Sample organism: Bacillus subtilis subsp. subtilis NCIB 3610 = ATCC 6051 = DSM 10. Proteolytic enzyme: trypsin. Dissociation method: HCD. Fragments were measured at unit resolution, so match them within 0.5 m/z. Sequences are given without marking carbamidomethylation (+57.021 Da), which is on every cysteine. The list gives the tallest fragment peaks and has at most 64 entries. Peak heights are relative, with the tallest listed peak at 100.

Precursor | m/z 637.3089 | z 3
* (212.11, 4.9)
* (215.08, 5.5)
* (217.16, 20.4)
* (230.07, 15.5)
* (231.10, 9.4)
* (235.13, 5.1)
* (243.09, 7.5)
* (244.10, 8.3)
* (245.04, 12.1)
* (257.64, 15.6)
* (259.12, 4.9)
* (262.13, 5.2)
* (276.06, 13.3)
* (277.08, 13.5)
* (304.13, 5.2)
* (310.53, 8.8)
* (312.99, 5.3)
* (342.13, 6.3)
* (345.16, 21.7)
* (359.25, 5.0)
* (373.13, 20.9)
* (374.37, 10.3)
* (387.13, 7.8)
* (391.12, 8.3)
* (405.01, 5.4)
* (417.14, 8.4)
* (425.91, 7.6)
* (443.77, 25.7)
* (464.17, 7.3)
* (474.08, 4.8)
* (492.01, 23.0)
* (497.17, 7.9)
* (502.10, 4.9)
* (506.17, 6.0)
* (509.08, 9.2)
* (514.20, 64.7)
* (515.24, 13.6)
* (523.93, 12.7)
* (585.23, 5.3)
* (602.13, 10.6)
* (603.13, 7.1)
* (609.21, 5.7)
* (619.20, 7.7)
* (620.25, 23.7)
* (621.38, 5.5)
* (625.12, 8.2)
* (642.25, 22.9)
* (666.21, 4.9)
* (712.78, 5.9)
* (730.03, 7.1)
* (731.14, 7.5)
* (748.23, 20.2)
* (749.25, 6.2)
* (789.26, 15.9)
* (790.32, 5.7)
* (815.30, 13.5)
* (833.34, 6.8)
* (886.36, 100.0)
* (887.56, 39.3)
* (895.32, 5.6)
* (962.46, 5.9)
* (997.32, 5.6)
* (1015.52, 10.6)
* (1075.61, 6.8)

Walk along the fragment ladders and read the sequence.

A precursor at m/z 637.3089 with charge 3+ means a neutral mass of 1908.905 Da.

y ladder, starting at 19.018 for water plus a proton, read from the C-terminus:
y2 304.13: +285.11 = a gap (could be E + R, or V + W, in either order)
y3 417.14: +113.01 = L/I
y4 514.20: +97.06 = P
y5 642.25: +128.05 = K/Q
y6 789.26: +147.01 = F
y7 886.36: +97.10 = P
y8 1015.52: +129.16 = E
From the final y ion to the full peptide (MH+): 894.39 = an unassigned stretch

b series | from N-terminus | start H+ (1.007):
b2 230.07: +229.06 = a gap (could be D + N, or K/Q + T, in either order)
b3 345.16: +115.09 = D
b4 492.01: +146.85 = F
b5 620.25: +128.24 = K/Q
b6 748.23: +127.98 = K/Q
b7 895.32: +147.09 = F

Result: [gap 229.06]DF(K/Q)(K/Q)FEPF(K/Q)PL[gap 285.11], incomplete where a mass is shown. Each L may be isoleucine.

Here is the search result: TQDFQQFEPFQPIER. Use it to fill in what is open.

229.06: TQ, 229.106 by calculation
285.11: ER, 285.144 by calculation
The peptide's calculated mass is 1908.901 Da.

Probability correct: 99%
Peak annotations: 304.13 [y2], 417.14 [y3], 514.20 [y4], 257.64 [y4++], 642.25 [y5], 789.26 [y6], 886.36 [y7], 443.77 [y7++], 1015.52 [y8], 230.07 [b2], 345.16 [b3], 492.01 [b4], 620.25 [b5], 748.23 [b6], 895.32 [b7], 497.17 [y4-NH3], 212.11 [b2-H2O], 474.08 [b4-H2O], 602.13 [b5-H2O], 731.14 [b6-NH3], 515.24 [y4 iso1], 621.38 [b5 iso1], 749.25 [b6 iso1], 790.32 [y6 iso1], 887.56 [y7 iso1]